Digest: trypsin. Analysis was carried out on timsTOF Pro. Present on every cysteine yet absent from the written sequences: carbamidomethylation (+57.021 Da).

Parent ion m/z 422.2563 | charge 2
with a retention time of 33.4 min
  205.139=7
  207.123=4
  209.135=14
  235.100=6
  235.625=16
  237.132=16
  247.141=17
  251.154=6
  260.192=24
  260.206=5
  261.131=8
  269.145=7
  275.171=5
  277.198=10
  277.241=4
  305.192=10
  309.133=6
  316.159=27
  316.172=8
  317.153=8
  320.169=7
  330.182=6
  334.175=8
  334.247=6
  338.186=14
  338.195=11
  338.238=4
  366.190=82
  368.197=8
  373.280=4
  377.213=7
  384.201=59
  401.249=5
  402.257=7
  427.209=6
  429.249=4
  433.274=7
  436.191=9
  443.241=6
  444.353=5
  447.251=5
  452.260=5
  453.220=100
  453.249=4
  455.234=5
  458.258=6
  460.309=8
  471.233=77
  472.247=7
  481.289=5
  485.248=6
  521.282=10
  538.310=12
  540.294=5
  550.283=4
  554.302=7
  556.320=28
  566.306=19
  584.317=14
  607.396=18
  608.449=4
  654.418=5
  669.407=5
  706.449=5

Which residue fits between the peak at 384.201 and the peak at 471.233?
gap=87.032; residue=serine (S); residue mass=87.032

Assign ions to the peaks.
373.280 y3 +LLK | 460.309 y4 +S | 706.449 y6 +VF | 237.132 b2 +HV | 384.201 b3 +F | 471.233 b4 +S | 584.317 b5 +L | 366.190 b3-H2O | 453.220 b4-H2O | 566.306 b5-H2O | 443.241 a4 | 556.320 a5 | 247.141 internal VF | 334.175 internal VFS

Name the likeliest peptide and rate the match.
HVFSLLK - highly likely

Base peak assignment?
m/z 453.220 corresponds to b4-H2O, i.e. the first 4 residues (HVFS), charge 1+ after loss of water.